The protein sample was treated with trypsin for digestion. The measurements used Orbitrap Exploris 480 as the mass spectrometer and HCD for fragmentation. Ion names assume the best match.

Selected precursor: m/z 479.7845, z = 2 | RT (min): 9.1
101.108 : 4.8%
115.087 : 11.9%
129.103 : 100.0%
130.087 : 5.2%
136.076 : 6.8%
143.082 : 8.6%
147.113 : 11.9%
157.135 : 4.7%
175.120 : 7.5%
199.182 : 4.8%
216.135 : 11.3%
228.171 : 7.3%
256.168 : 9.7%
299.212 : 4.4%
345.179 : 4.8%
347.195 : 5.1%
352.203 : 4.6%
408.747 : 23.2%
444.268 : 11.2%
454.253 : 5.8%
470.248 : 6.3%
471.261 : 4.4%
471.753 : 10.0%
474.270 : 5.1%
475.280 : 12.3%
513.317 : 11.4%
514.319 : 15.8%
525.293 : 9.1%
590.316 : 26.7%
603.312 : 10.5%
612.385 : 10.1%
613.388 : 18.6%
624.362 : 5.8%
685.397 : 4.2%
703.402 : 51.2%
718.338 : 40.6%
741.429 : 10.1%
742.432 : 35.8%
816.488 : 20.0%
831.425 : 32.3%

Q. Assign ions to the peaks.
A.
  147.113 y1
  347.195 y3
  590.316 y5
  703.402 y6
  352.203 y6++
  816.488 y7
  408.747 y7++
  444.268 y8++
  143.082 b2
  256.168 b3
  129.103 y1-H2O
  130.087 y1-NH3
  685.397 y6-H2O
  115.087 a2
  228.171 a3
  101.108 immonium K

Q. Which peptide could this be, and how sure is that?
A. AAIIDKAEK
Est. probability: 0.99
Another precursor seems to contribute: KLDEEVAR, charge 2, m/z 480.26; its peaks: y1 175.120, y4 474.270, y5 603.312, y6 718.338, y7 831.425